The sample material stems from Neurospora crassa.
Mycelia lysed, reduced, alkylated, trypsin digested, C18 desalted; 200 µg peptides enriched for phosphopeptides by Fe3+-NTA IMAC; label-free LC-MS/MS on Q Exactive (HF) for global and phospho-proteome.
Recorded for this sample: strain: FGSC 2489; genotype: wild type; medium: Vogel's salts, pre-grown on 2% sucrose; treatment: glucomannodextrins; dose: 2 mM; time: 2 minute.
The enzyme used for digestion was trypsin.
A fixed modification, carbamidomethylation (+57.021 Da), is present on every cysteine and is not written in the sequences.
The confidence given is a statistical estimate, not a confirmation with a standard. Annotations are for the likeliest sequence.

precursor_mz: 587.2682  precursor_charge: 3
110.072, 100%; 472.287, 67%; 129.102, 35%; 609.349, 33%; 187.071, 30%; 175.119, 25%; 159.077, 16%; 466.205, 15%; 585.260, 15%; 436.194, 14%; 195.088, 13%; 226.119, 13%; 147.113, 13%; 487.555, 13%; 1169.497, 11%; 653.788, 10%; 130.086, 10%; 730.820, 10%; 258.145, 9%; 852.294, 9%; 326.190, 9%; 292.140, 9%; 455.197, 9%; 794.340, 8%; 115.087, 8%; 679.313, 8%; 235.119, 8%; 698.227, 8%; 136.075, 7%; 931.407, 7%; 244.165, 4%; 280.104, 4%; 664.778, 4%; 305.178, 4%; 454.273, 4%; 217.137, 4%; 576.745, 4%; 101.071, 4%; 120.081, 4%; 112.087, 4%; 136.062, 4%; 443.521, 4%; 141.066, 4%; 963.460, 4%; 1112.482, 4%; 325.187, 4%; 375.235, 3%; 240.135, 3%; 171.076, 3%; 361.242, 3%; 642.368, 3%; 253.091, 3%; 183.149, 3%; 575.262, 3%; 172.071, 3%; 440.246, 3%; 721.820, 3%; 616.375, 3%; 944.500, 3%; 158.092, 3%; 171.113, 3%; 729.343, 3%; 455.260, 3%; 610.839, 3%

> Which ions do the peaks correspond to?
{"y1+ +R": 175.119, "y3+ +TV": 375.235, "y4+ +P": 472.287, "y5+ +H": 609.349, "y5++": 305.178, "y10+": 1112.482, "y11+ +G": 1169.497, "y11++": 585.260, "y12++ +H": 653.788, "y14++ +PG": 730.820, "y14+++": 487.555, "b2+ +GE": 187.071, "y1-NH3+": 158.092, "y4-H2O+": 454.273, "y4-NH3+": 455.260, "y11-NH3++": 576.745, "y14-H2O++": 721.820, "a2+": 159.077, "GN internal": 172.071, "GH internal": 195.088, "HP internal": 235.119, "DH internal": 253.091, "PGH internal": 292.140, "imm H": 110.072, "imm R-NH3": 112.087}

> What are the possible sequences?
GELPGHGGCGNDHPTVR [99%]